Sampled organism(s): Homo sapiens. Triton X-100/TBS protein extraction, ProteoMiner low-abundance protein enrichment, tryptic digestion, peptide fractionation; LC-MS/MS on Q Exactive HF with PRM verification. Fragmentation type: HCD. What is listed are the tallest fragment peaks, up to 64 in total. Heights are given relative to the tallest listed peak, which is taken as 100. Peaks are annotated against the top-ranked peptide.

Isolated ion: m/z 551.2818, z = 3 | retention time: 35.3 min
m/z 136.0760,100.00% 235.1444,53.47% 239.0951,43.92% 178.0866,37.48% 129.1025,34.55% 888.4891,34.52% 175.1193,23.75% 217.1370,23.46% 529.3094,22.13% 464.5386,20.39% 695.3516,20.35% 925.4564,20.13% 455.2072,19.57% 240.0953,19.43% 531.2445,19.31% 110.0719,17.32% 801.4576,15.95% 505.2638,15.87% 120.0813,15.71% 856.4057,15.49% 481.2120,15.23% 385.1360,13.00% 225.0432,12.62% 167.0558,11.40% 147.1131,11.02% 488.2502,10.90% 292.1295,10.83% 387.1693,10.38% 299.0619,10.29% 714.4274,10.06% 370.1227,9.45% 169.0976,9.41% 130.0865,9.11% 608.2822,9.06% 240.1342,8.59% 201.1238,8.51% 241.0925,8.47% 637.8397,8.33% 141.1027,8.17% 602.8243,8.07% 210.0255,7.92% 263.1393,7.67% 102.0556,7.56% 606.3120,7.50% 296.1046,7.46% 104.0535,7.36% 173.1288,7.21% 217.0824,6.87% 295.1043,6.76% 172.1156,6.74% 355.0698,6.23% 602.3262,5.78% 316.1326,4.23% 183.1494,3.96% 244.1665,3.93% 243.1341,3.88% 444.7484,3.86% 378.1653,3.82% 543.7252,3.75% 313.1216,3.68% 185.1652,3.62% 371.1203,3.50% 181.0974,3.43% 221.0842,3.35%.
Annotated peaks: {"175.1193": "y1 +R", "529.3094": "y5", "714.4274": "y7 +GK", "801.4576": "y8 +S", "888.4891": "y9 +S", "444.7484": "y9 2+", "602.3262": "y12 2+ +SEV", "637.8397": "y13 2+ +A", "695.3516": "y14 2+ +N(+0.98)", "263.1393": "b2 +YV", "378.1653": "b3 +N(+0.98)", "235.1444": "a2", "102.0556": "imm E", "136.0760": "imm Y", "602.8243": "y12 2+ 13C"}
Proposed peptide: YVN(+0.98)ASEVSSGKPVSAR 99%
Molecular formula: C70H114N20O26
Mass error: +1.4 ppm
Protein: Zinc finger protein 185 (ZNF185, O15231)
Location: 581-596
Order not fixed by the main ion series: Y1-V2, S5-V7, G10-K11, P12-A15